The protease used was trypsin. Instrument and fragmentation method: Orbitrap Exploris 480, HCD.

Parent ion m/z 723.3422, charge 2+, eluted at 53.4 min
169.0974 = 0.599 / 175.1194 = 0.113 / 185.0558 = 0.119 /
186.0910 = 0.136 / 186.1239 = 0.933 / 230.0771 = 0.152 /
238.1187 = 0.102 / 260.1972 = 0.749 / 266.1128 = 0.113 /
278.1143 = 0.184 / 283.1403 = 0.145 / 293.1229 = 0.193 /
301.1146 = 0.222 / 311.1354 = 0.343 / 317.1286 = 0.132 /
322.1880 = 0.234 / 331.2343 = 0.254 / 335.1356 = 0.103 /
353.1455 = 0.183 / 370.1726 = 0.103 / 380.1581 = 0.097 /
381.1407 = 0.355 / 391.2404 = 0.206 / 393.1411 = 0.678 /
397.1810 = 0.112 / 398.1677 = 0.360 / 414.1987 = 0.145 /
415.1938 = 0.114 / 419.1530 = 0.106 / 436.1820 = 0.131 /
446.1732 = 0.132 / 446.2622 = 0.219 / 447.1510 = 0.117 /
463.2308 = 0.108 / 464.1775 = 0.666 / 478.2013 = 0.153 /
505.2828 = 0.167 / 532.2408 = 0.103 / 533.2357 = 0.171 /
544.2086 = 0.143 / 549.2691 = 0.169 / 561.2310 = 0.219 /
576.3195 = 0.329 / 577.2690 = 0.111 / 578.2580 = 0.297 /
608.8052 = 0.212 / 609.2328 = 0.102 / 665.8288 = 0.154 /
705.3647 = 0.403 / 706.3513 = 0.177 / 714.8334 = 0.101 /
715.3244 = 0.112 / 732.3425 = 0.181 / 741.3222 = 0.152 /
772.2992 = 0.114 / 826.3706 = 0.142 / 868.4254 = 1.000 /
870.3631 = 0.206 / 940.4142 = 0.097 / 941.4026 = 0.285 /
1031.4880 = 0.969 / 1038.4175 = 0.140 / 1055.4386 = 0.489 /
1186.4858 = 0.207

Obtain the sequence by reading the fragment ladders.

The precursor ion at m/z 723.3422 carries charge 2+, so its neutral mass is 1444.670 Da.

From the C-terminus, the y series, with water plus one proton (19.018) as its origin:
y2 260.1972: +241.1794 = maybe K + L/I; order not shown
y3 391.2404: +131.0432 = M
y4 505.2828: +114.0424 = N
y5 576.3195: +71.0367 = A
y6 705.3647: +129.0452 = E
y7 868.4254: +163.0607 = Y
y8 1031.4880: +163.0626 = Y
Between the last y ion and the whole peptide (MH+): 414.19 = an unread stretch

Reading the b ions from the N-terminus, with a proton (1.007) as the start:
b2 230.0771: +229.0698 = maybe D + N; order not shown
b3 415.1938: +185.1167 = K(+57.02)
b4 578.2580: +163.0642 = Y
b5 741.3222: +163.0642 = Y
b6 870.3631: +129.0409 = E
b7 941.4026: +71.0395 = A
b8 1055.4386: +114.0360 = N
b9 1186.4858: +131.0472 = M
(MH+ - H2O) less the final b ion: 241.18 = maybe K + L/I; order not shown

Result: [gap 229.0698]K(cam)YYEANM[gap 241.1794], incomplete where a mass is shown.

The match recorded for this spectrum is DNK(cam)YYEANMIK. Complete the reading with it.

DN weighs 229.070, for the gap of 229.0698.
IK weighs 241.179, for the gap of 241.1794.
The whole peptide comes to 1444.666 Da, against 1444.670 measured.

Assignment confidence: very likely, 90%
Annotated peaks:
y7	868.4254
y8	1031.4880
y2	260.1972
b8	1055.4386
y6	705.3647
b3-NH3	398.1677
y5	576.3195
b4	578.2580
b7	941.4026
b4-NH3	561.2310
y9^2	608.8052
b9	1186.4858
b6	870.3631
y3	391.2404
y4	505.2828
y10^2	665.8288
b2	230.0771
b5	741.3222
b8-NH3	1038.4175
internal-EANM	446.1732
internal-ANM	317.1286
b3	415.1938
b3-H2O	397.1810
internal-NK(cam)Y	463.2308
precursor-NH3^2	714.8334